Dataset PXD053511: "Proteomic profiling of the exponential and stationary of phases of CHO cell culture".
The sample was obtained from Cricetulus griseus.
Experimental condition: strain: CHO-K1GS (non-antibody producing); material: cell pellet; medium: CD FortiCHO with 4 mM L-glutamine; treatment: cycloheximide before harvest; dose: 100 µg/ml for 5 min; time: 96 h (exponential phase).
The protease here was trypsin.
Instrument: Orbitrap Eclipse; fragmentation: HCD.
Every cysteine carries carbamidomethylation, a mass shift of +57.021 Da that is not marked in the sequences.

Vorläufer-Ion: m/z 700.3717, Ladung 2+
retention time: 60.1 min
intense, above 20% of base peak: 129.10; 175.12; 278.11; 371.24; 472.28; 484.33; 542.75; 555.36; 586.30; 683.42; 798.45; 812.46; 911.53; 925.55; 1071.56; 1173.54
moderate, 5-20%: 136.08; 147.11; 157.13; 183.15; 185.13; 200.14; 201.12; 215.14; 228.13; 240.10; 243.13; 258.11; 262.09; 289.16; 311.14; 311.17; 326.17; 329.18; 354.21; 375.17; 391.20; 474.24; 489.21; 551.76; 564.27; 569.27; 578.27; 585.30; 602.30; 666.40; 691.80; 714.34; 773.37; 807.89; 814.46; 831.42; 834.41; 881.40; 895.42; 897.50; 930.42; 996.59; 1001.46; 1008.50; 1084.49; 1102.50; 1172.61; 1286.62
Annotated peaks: 175.12: y1, 289.16: y2, 586.30: y5, 798.45: y7, 911.53: y8, 1071.56: y9, 1172.61: y10, 228.13: b3, 329.18: b4, 489.21: b5, 602.30: b6, 569.27: y5-NH3, 311.17: b4-H2O, 200.14: a3, 375.17: internal TCI, 474.24: internal VTCI
Sequence: AGVTCIVLPAENR (99%)
Modified residues: only the fixed ones
Molecular formula: C59H102N18O19S
Theoretical neutral mass: 1398.7289 Da
Explained intensity: 30%
Source protein: Lon protease homolog, mitochondrial (Lonp1, A0A9J7G0I4)
Protein's organism: Cricetulus griseus
Order not shown by the fragments: A1-V3, V7-L8, P9-E11
Likely co-fragmented peptide: KQAQEESEATALEQAIPVR [z=3] - 371.24: y3, 484.33: y4, 555.36: y5, 585.30: b5, 683.42: y6, 714.34: b6, 812.46: y7, 925.55: y8, 930.42: b8, 996.59: y9, 1001.46: b9, 1102.50: b10, 1173.54: b11, 1286.62: b12